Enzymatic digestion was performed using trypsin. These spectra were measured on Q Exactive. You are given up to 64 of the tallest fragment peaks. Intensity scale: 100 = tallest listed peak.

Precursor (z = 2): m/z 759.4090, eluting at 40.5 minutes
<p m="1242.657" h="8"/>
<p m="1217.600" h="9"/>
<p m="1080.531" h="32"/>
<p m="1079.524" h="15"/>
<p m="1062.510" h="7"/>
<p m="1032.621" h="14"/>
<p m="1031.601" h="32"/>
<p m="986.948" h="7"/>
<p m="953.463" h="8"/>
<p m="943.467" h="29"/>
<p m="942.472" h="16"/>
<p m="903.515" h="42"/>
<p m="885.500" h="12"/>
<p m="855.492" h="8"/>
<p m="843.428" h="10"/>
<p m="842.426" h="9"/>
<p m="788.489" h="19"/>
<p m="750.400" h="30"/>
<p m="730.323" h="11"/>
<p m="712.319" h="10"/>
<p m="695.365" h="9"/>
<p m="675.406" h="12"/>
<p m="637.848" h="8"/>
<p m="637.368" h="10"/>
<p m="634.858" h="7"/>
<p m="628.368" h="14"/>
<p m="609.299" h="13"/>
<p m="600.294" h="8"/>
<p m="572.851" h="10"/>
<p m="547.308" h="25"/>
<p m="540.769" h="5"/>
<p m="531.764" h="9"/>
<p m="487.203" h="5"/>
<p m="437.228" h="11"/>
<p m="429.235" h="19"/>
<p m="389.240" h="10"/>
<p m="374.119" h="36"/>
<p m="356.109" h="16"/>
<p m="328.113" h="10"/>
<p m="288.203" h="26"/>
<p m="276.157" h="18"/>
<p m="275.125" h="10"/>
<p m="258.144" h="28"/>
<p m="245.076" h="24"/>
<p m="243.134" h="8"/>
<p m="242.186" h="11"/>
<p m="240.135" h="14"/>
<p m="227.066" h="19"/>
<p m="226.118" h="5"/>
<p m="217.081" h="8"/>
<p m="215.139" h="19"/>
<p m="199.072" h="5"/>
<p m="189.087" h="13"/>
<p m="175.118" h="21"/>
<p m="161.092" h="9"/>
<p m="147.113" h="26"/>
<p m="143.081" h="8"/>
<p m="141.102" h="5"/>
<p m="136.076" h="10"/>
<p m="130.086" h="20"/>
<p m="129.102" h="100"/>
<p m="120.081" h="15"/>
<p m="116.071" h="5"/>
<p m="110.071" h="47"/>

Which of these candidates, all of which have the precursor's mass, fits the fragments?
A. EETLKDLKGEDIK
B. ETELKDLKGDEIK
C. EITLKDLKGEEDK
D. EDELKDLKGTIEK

Choose D, EDELKDLKGTIEK. The number of matched b and y ions is 1 for A, 2 for B, 2 for C and 15 for D.

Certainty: secure, 99%
Peak annotations:
| m/z | ion |
|---|---|
| 129.10 | y1-H2O |
| 903.52 | y8 |
| 374.12 | b3 |
| 1031.60 | y9 |
| 750.40 | precursor-H2O++ |
| 258.14 | y2-H2O |
| 147.11 | y1 |
| 547.31 | y5 |
| 245.08 | b2 |
| 130.09 | y1-NH3 |
| 227.07 | b2-H2O |
| 788.49 | y7 |
| 215.14 | internal TI |
| 276.16 | y2 |
| 356.11 | b3-H2O |
| 628.37 | y11-H2O++ |
| 675.41 | y6 |
| 885.50 | y8-H2O |
| 730.32 | b6 |
| 242.19 | internal LK |
| 712.32 | b6-H2O |
| 389.24 | y3 |
| 572.85 | y10++ |
| 637.37 | y11++ |
| 217.08 | a2 |
| 1242.66 | b11 |
| 243.13 | internal EL |
| 487.20 | b4 |